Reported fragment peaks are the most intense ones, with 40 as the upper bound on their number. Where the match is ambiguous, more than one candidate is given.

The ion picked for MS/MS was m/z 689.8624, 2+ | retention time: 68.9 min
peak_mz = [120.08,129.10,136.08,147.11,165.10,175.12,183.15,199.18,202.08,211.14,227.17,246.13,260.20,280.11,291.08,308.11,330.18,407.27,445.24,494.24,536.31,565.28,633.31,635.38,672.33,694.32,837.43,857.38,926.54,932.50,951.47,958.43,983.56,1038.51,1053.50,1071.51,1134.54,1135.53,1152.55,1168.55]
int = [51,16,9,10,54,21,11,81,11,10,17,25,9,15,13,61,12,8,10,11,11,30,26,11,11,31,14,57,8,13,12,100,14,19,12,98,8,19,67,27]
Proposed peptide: LINSNSDVEFLK
Match confidence: high
Chemical formula: C61H99N15O21
Calculated mass: 1377.7140 Da
Precursor mass error: -2.7 ppm
Protein's organism: Homo sapiens
Measured neutral mass: 1377.710 Da
Interpreted peaks: 147.11 is y1, 260.20 is y2, 407.27 is y3, 536.31 is y4, 635.38 is y5, 837.43 is y7, 951.47 is y8, 1038.51 is y9, 1152.55 is y10, 227.17 is b2, 129.10 is y1-H2O, 1134.54 is y10-H2O, 1135.53 is y10-NH3, 199.18 is a2, 120.08 is imm F
Probable second peptide in the scan: FC(cam)LTYEASMTR (2+, m/z 689.81): 175.12 is y1, 308.11 is b2, 494.24 is y4, 565.28 is y5, 694.32 is y6, 857.38 is y7, 958.43 is y8, 1071.51 is y9

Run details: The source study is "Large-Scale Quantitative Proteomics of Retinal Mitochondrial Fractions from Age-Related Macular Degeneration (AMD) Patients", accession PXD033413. Species of origin: Homo sapiens. Recorded for this sample: material: retinal pigment epithelium, organelle-enriched fraction; clinical group: early AMD (Minnesota Grading System stage 2). Protein cleavage by trypsin. The instrument in this experiment was Orbitrap Fusion Lumos.